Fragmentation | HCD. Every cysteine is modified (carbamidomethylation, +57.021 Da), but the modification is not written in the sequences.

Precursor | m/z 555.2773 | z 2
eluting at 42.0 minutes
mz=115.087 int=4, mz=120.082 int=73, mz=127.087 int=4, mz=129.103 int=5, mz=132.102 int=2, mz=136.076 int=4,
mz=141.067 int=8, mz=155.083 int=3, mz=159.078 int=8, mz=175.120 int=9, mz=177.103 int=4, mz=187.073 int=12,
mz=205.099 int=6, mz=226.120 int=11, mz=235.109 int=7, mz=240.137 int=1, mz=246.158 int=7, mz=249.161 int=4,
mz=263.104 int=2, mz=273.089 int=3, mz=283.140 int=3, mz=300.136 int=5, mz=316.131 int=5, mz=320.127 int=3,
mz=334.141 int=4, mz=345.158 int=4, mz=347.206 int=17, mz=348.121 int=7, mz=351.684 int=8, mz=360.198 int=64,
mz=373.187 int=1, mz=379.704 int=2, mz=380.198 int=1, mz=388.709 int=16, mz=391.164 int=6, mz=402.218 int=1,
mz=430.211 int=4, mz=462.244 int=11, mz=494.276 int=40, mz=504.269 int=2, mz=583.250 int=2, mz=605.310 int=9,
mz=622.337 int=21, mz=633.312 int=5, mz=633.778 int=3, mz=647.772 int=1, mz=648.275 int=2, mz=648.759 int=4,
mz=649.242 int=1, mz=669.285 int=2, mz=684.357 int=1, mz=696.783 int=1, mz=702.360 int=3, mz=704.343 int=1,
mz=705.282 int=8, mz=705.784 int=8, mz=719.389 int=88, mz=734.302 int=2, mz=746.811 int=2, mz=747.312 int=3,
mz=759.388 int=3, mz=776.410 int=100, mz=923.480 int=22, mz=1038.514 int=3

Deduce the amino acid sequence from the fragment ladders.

Precursor m/z 555.2773, charge 2+, neutral mass 1108.540 Da.

From a start of water plus a proton (19.018), the y ions read from the C-terminal end:
y1 175.120: +156.102 = R
y2 246.158: +71.038 = A
y3 347.206: +101.048 = T
y4 494.276: +147.070 = F
y5 622.337: +128.061 = Q
y6 719.389: +97.052 = P
y7 776.410: +57.021 = G
y8 923.480: +147.070 = F
y9 1038.514: +115.034 = D
Remaining mass between the last y ion and MH+: 71.03 = A

b ions in order from the N-terminus, measured from a proton (1.007):
b 187.073: +186.066 = a gap consistent with W, or A + D, or E + G
b 334.141: +147.068 = F
b 391.164: +57.023 = G

The matched peptide is ADFGPQFTAR, calculated mass 1108.530 Da.

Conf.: confident
Explained peaks: {"y7": 776.41, "y6": 719.39, "imm(F)": 120.08, "y6^2": 360.20, "y4": 494.28, "y8": 923.48, "y5": 622.34, "y3": 347.21, "y7^2": 388.71, "b2": 187.07, "y8^2": 462.24, "int. PQ": 226.12, "y5-NH3": 605.31, "y1": 175.12, "a2": 159.08, "y6-NH3^2": 351.68, "y2": 246.16, "int. DF-CO": 235.11, "b4": 391.16, "int. FG": 205.10, "b3-H2O": 316.13, "int. FG-CO": 177.10, "int. FGPQ": 430.21, "b3": 334.14, "int. GP-CO": 127.09, "int. DFG": 320.13, "int. GP": 155.08, "y7-NH3": 759.39, "y6-NH3": 702.36, "y9": 1038.51, "int. GPQ": 283.14, "int. DF": 263.10, "y7-H2O^2": 379.70, "int. PQF": 373.19, "y7-NH3^2": 380.20}